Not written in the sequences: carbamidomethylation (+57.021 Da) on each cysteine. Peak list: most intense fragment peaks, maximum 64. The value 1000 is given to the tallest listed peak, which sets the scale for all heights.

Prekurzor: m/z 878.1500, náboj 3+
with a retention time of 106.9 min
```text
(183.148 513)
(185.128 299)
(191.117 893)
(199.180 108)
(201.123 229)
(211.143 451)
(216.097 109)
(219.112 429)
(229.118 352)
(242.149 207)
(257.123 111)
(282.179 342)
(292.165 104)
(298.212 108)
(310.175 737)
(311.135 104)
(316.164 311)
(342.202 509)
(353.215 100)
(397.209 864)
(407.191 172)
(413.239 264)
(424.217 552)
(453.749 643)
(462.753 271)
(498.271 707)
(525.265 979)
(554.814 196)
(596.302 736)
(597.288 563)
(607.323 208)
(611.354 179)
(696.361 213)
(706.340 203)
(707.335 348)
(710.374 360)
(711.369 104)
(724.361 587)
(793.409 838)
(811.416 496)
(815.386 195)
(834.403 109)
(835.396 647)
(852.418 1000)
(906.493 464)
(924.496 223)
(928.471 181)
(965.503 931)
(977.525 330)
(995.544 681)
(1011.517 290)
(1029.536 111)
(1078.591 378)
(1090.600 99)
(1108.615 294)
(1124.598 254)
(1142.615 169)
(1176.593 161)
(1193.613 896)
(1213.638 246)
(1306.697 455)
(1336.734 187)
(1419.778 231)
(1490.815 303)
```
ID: AFPLADAELTIALLDLIQQATNYK
Assignment confidence: 0.99
Close rivals: none found
Modified residues: none | Calculated mass: 2631.4160 Da | Share of listed intensity explained: 71% | Bond coverage: 16 of 23 | Precursor neutral mass: 2631.428 Da
Labelled peaks:
183.148	internal PL-CO
185.128	internal LA
191.117	a2
201.123	internal LD-CO
211.143	internal PL
216.097	internal TN
219.112	b2
229.118	internal LD
242.149	internal IQ
257.123	internal QQ
282.179	internal PLA
292.165	y2-H2O
298.212	internal IAL
310.175	y2
316.164	b3
342.202	internal LLD
397.209	internal PLAD
407.191	y3-NH3
413.239	internal ALLD
424.217	y3
525.265	y4
596.302	y5
597.288	internal PLADAE
707.335	y6-NH3
724.361	y6
815.386	b8
834.403	y7-H2O
835.396	y7-NH3
852.418	y7
928.471	b9
965.503	y8
1011.517	b10-H2O
1078.591	y9
1124.598	b11-H2O
1142.615	b11
1176.593	y10-NH3
1193.613	y10
1213.638	b12
1306.697	y11
1419.778	y12
1490.815	y13

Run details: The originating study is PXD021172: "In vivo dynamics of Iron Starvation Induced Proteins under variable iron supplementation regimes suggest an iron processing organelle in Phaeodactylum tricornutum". Derived from Phaeodactylum tricornutum. Experimental condition: material: cells. Protease: trypsin. Analysis was carried out on Q Exactive Plus.